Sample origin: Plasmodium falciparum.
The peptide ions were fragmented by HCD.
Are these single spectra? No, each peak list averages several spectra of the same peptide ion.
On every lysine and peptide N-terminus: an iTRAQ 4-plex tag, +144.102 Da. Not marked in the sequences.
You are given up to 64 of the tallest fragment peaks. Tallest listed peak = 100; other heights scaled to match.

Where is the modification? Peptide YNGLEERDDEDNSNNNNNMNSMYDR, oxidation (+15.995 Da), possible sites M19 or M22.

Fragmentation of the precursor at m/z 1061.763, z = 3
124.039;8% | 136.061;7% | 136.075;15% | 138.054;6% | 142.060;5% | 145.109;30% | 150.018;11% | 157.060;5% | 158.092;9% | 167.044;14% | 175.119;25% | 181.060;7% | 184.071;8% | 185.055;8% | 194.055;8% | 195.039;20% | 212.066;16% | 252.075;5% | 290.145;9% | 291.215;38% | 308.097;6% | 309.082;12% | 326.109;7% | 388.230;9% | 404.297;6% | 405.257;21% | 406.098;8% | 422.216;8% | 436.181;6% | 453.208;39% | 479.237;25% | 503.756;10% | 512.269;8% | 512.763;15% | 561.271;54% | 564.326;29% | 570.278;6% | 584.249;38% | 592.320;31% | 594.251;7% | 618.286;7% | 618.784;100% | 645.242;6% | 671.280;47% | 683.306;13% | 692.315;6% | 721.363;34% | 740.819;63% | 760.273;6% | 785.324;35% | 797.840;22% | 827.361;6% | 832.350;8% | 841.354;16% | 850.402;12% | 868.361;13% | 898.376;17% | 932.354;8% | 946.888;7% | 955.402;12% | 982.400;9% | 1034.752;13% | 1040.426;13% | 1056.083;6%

ion(s): y4 at 584.249, y5 at 671.280 and y6 at 785.324 | fits: M19 | does not fit: M22. The location is M19: YNGLEERDDEDNSNNNNNM(+15.99)NSMYDR.

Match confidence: confident, 99%
Peak identities:
175.12: y1
290.15: y2
453.21: y3
584.25: y4
671.28: y5
785.32: y6
932.35: y7
422.22: b2
479.24: b3
592.32: b4
721.36: b5
850.40: b6
503.76: b7^2+
561.27: b8^2+
618.78: b9^2+
683.31: b10^2+
740.82: b11^2+
797.84: b12^2+
841.35: b13^2+
898.38: b14^2+
955.40: b15^2+
158.09: y1-17
436.18: y3-17
868.36: y7-64
982.40: y8-64
832.35: b13-18^2+
946.89: b15-17^2+
564.33: a4
1040.43: precursor-64^3+
1056.08: precursor-17^3+
136.08: imm. Y
145.11: intact tag